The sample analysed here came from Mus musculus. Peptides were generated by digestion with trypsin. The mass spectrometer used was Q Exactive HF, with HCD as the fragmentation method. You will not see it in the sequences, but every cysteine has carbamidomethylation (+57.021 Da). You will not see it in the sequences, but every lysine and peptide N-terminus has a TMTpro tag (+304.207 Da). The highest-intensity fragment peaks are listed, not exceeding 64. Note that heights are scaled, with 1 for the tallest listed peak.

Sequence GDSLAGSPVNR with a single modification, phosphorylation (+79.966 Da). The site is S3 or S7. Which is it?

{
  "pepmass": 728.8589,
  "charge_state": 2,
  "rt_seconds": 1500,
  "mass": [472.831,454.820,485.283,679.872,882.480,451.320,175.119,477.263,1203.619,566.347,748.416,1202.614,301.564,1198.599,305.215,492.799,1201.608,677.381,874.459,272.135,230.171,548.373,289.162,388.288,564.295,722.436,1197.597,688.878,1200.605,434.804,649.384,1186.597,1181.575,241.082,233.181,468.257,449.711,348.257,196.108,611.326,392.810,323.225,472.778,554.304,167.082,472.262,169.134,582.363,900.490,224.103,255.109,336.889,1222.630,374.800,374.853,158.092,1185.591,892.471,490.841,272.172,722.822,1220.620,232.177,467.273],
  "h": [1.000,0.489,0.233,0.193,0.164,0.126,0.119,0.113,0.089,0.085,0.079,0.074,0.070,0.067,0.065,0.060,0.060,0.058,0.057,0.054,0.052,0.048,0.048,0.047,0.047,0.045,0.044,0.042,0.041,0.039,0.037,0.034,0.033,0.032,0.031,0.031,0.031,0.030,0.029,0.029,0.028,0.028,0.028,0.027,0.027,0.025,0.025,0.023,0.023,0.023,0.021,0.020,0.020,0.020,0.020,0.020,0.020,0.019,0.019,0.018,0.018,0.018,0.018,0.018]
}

The fragment evidence, b3 at 564.295, b4 at 677.381 and b5 at 748.416, agrees with S7 but not with S3. S7 bears the modification, and the peptide is GDSLAGS(ph)PVNR.

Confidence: 99%
Ion assignments:
y1	175.12
y2	289.16
y4	485.28
b2	477.26
b3	564.30
b4	677.38
b5	748.42
y1-NH3	158.09
y2-NH3	272.14
y4-H2O	467.27
y4-NH3	468.26
y5-H3PO4	554.30
y6-H3PO4	611.33
y9-H3PO4	882.48
b7-H3PO4	874.46
a4	649.38
precursor-H3PO4++	679.87
intact tag	305.22